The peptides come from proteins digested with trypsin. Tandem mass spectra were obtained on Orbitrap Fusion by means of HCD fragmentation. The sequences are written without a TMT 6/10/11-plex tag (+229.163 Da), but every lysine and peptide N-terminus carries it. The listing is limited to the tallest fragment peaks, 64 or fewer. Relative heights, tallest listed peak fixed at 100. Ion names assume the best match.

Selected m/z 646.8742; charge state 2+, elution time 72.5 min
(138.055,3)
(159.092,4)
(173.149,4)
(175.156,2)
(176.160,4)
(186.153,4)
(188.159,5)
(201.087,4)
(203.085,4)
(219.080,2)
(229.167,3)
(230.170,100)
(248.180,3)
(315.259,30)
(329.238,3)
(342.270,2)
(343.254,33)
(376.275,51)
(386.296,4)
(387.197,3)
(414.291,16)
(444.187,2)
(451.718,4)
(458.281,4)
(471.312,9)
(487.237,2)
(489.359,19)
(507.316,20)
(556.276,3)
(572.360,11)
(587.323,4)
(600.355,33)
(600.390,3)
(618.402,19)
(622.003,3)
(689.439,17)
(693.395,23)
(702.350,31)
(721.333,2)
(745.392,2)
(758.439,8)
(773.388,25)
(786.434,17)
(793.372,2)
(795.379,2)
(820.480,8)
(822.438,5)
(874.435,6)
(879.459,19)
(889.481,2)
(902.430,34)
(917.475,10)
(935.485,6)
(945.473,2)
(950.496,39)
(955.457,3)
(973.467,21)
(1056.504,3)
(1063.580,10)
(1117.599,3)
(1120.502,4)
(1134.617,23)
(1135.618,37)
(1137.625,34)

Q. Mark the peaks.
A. y1 376.275; y2 507.316; y3 693.395; y4 822.438; y5 879.459; y6 950.496; b1 343.254; b2 414.291; b3 471.312; b4 600.355; b5 786.434; b6 917.475; a1 315.259; a2 386.296; a4 572.360; a5 758.439; a6 889.481; int AGEW 444.187; immonium W 159.092; tag ion 230.170

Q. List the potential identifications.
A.
#1 IAGEWMK [almost certain, 99%]

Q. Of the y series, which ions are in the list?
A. y1, y2, y3, y4, y5 and y6.

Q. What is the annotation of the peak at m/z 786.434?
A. Identity of m/z 786.434: b5 - the first 5 residues (IAGEW), charge 1+.